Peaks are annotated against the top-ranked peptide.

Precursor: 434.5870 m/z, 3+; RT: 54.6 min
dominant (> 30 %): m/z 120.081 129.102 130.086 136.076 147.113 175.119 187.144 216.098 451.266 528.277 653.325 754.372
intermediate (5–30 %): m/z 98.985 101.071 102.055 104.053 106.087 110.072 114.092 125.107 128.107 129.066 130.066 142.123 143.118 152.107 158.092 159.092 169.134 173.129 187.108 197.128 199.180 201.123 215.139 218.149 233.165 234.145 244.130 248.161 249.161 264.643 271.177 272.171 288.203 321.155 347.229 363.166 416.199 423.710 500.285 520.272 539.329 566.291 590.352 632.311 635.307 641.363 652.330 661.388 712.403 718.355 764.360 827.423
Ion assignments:
147.11: y1
248.16: y2
347.23: y3
590.35: y5
661.39: y6
528.28: b4
264.64: b4(2+)
641.36: b5
712.40: b6
827.42: b7
129.10: y1-18
130.09: y1-17
114.09: a1
500.29: a4
102.06: Imm-E
Candidate: [+42.0106]-VRTELADKVTK
How sure: 60%
Measured neutral mass: 1300.739 Da

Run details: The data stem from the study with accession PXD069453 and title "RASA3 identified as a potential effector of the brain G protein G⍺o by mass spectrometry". Sample species: Mus musculus. Conditions of this sample: material: whole brain lysate immunoprecipitate; treatment: control IgG IP; extract: gel plug in-gel tryptic digest. Cleavage enzyme: trypsin. Recorded on Q Exactive Plus.